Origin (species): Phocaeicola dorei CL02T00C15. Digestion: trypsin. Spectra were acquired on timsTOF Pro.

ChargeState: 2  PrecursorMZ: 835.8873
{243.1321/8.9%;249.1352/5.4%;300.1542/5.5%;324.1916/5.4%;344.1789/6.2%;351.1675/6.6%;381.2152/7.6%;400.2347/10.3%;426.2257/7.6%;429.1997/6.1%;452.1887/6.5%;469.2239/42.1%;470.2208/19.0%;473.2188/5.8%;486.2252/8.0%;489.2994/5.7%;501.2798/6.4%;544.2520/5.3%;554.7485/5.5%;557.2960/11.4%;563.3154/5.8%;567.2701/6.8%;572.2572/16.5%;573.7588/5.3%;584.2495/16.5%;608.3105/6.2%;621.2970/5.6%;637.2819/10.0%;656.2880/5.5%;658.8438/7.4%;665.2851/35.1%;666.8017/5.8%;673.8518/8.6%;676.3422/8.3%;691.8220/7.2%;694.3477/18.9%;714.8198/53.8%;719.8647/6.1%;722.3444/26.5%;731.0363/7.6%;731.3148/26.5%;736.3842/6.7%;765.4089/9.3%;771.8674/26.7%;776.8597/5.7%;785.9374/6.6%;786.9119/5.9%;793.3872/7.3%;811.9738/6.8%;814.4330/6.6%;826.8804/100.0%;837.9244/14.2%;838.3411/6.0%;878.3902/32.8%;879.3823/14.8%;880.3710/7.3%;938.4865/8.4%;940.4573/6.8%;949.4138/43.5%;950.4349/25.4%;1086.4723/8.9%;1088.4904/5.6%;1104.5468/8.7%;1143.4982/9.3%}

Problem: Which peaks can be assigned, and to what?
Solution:
  469.2239 y3
  584.2495 y4
  731.3148 y5
  878.3902 y6
  949.4138 y7
  1086.4723 y8
  1143.4982 y9
  572.2572 y9++
  665.2851 y11++
  714.8198 y12++
  243.1321 b2
  722.3444 b7
  793.3872 b8
  940.4573 b9
  452.1887 y3-NH3
  656.2880 y11-H2O++
  324.1916 b3-H2O
  381.2152 b4-H2O
  567.2701 b6-H2O
  694.3477 a7
  826.8804 parent-H2O++

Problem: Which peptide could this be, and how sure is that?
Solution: ELVGEGHAFFDYMR
Probability correct: 99%
Could also be: none

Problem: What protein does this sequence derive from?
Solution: RagB/SusD family nutrient uptake outer membrane protein (FSA04_01035, A0A5C6K006), residues 437 to 450 (other genes whose proteins hold it: 3).

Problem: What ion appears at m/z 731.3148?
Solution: Ion: y5. m/z: 731.3148. Corresponds to the last 5 residues (FDYMR), charge 1+.